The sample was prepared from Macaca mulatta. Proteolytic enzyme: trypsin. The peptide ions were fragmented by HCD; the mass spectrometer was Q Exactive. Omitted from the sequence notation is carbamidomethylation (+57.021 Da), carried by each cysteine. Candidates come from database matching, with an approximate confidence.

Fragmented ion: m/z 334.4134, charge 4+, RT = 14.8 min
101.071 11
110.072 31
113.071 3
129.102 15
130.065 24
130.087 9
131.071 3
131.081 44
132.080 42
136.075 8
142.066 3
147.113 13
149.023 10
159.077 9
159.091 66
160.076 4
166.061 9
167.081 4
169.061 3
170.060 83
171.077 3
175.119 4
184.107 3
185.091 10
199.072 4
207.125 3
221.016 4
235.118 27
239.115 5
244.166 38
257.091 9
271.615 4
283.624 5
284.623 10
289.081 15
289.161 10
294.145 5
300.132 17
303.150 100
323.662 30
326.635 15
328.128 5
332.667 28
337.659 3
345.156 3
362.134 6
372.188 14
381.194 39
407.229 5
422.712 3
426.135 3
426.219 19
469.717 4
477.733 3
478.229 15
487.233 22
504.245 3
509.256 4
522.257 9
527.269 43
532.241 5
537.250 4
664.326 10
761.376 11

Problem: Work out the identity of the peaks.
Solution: y1+ +R = 175.119, y2+ +N = 289.161, y3+ +H = 426.219, y4+ +T = 527.269, y5+ +H = 664.326, y5++ = 332.667, y6+ +P = 761.376, y6++ = 381.194, b3+ +WSA = 345.156, y4-H2O+ = 509.256, y5-H2O++ = 323.662, y6-H2O++ = 372.188, y7-H2O++ = 422.712, y8-NH3++ = 487.233, y9-H2O++ = 522.257, imm(Q) = 101.071, imm(H) = 110.072, imm(W) = 159.091

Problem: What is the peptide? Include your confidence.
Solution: WSAQTPHTHNR
Probability correct: 99%

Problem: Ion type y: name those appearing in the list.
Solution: y1, y2, y3, y4, y5 and y6.